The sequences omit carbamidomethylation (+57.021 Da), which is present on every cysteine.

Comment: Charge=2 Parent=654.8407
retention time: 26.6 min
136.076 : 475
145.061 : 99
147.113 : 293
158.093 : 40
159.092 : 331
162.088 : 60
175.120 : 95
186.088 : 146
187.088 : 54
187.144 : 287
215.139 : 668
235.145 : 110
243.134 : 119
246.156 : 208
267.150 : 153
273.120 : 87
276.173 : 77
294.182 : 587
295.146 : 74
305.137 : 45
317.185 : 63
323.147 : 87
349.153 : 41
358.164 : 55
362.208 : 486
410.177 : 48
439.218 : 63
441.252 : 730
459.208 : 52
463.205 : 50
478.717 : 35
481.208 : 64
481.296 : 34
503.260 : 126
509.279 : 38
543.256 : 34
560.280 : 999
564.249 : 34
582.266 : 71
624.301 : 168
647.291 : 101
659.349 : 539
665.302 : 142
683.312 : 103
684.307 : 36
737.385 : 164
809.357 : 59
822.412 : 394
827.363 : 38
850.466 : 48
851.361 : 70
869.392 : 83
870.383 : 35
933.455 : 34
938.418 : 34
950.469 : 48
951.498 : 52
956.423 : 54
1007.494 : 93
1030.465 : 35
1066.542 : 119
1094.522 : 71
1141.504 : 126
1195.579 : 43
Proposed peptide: LEDTIIGQYEK, very high, 99%
Formula: C58H93N13O21 | Monoisotopic mass: 1307.6609 Da | Mass error: +4.5 ppm | Matched intensity: 24% | Backbone bonds with an ion: 8 of 10 | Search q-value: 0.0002 | Order taken from the database: G7-Q8, Y9-E10
Fragment assignments: imm. Y (136.076), y1 (147.113), a2 (215.139), b2 (243.134), int. GQY (349.153), b3 (358.164), y3 (439.218), b4 (459.208), y5 (624.301), y6 (737.385), y7 (850.466), y9 (1066.542), y10 (1195.579)
Likely also present: NAHSATTWSGQYVGGAEAR, 3+, precursor 654.98. Ions: y1 (175.120), b2 (186.088), y2 (246.156), b3 (323.147), b4 (410.177), y5 (503.260), y6 (560.280), b6 (582.266), y7 (659.349), b7 (683.312), y8 (822.412), b8 (869.392), y9 (950.469), b9 (956.423), y10 (1007.494), y11 (1094.522), b11 (1141.504)

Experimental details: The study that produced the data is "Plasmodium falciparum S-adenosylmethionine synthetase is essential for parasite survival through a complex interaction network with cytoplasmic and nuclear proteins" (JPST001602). Sample conditions: organism: Plasmodium falciparum; strain: NF54; extract: streptavidin pull-down of biotinylated proteins; method: nanoLC-MS/MS Orbitrap Exploris 480 DDA positive mode. Proteins were subjected to digestion with trypsin. Spectra were acquired by HCD fragmentation.